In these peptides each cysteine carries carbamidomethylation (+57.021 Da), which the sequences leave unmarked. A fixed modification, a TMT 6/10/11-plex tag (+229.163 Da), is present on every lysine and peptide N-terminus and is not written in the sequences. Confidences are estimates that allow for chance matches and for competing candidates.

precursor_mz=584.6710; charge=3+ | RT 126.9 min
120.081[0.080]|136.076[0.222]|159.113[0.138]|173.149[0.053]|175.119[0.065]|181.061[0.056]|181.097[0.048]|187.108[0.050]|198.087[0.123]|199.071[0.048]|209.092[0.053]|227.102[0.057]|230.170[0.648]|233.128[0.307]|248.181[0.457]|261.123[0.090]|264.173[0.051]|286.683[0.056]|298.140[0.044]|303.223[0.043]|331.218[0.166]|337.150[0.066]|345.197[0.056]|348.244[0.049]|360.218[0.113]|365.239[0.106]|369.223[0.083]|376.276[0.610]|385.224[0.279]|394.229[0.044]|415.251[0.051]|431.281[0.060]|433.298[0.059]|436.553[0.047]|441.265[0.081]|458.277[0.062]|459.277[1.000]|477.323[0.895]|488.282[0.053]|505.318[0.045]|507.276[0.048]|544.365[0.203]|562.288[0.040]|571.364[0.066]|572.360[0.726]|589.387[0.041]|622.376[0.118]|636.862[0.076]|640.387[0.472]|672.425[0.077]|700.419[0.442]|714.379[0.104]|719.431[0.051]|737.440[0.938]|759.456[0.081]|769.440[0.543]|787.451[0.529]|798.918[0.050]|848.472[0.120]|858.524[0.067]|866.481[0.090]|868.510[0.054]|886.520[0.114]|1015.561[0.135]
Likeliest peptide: TQIQSVEPYTK, probability 0.99
Mods: only the fixed ones; Mass error: +2.3 ppm; Explained intensity: 79%; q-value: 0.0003; Residues the ladder does not order: none
Peak annotations: 136.076 is imm(Y) | 159.113 is int. SV-CO | 187.108 is int. SV | 209.092 is int. EP-H2O | 227.102 is int. EP | 230.170 is intact tag | 233.128 is int. PY-CO | 261.123 is int. PY | 303.223 is a1 | 331.218 is b1 | 360.218 is y4-H2O++ | 369.223 is y4++ | 376.276 is y1 | 431.281 is a2 | 441.265 is b2-H2O | 459.277 is b2 | 477.323 is y2 | 544.365 is a3 | 572.360 is b3 | 622.376 is y3-H2O | 640.387 is y3 | 672.425 is a4 | 700.419 is b4 | 719.431 is y4-H2O | 737.440 is y4 | 759.456 is a5 | 769.440 is b5-H2O | 787.451 is b5 | 848.472 is y5-H2O | 858.524 is a6 | 866.481 is y5 | 868.510 is b6-H2O | 886.520 is b6 | 1015.561 is b7

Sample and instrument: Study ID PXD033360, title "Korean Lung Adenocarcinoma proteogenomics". The sample was obtained from Homo sapiens. Experimental condition: material: lung tissue; clinical group: never-smoker lung adenocarcinoma without EGFR or ALK alteration; extract: tryptic peptides, high-pH reversed-phase fraction, global proteome; fraction: 18. Enzymatic digestion was performed using trypsin. Instrument: Q Exactive, HCD.